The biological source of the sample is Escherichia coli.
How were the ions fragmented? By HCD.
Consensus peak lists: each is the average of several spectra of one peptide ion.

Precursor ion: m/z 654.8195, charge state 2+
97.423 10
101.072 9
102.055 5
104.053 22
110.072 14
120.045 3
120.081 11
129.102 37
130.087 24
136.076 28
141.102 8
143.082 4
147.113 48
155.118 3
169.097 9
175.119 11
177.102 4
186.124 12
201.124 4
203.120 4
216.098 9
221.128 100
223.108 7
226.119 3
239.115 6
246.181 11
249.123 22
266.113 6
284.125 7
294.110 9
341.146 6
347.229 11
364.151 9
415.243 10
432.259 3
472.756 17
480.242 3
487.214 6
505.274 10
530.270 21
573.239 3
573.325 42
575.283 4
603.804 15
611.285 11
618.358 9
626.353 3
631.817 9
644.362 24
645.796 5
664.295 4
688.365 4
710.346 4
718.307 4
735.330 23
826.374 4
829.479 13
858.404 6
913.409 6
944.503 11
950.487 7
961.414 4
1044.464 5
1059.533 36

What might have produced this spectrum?
TFDDK(+58.01)APETVK, high

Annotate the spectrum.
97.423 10 none
101.072 9 none
102.055 5 imm E
104.053 22 none
110.072 14 none
120.045 3 none
120.081 11 imm F
129.102 37 y1-H2O
130.087 24 y1-NH3
136.076 28 none
141.102 8 none
143.082 4 none
147.113 48 y1
155.118 3 none
169.097 9 none
175.119 11 none
177.102 4 none
186.124 12 none
201.124 4 none
203.120 4 none
216.098 9 none
221.128 100 a2
223.108 7 none
226.119 3 none
239.115 6 none
246.181 11 y2
249.123 22 b2
266.113 6 none
284.125 7 none
294.110 9 none
341.146 6 none
347.229 11 y3
364.151 9 b3
415.243 10 none
432.259 3 none
472.756 17 none
480.242 3 none
487.214 6 none
505.274 10 none
530.270 21 none
573.239 3 none
573.325 42 y5
575.283 4 none
603.804 15 none
611.285 11 none
618.358 9 none
626.353 3 y6-H2O
631.817 9 none
644.362 24 y6
645.796 5 none
664.295 4 none
688.365 4 none
710.346 4 none
718.307 4 b6-H2O
735.330 23 none
826.374 4 none
829.479 13 none
858.404 6 none
913.409 6 none
944.503 11 none
950.487 7 none
961.414 4 none
1044.464 5 none
1059.533 36 none

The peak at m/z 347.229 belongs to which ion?
m/z: 347.229 | Ion: y3 | Description: the last 3 residues (TVK), charge 1+

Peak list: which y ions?
y1, y2, y3, y5 and y6.

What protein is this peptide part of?
Peptidyl-prolyl cis-trans isomerase B (ppiB, P23869), residues 15 to 25.